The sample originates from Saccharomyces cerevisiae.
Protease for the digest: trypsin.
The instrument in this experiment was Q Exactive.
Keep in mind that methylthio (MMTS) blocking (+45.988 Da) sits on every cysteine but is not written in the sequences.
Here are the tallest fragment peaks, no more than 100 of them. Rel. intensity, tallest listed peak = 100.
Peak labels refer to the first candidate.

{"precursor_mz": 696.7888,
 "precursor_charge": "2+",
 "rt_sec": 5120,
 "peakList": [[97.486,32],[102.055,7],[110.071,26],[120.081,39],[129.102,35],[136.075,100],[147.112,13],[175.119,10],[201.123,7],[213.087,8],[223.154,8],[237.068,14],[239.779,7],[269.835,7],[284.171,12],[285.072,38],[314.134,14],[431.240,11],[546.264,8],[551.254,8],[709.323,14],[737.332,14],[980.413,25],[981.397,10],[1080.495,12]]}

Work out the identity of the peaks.
110.071 -> imm H; 120.081 -> imm F; 129.102 -> y(1)-H2O; 136.075 -> imm Y; 147.112 -> y(1); 284.171 -> y(2); 285.072 -> a(2); 431.240 -> y(3); 546.264 -> y(4); 709.323 -> y(5); 1080.495 -> y(9)

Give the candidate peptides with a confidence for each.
{"YCSGNIYDFHK": "99%"}

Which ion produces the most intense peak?
The peak at m/z 136.075 is the ion imm Y, which here means the immonium ion of tyrosine.

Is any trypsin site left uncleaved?
There are none.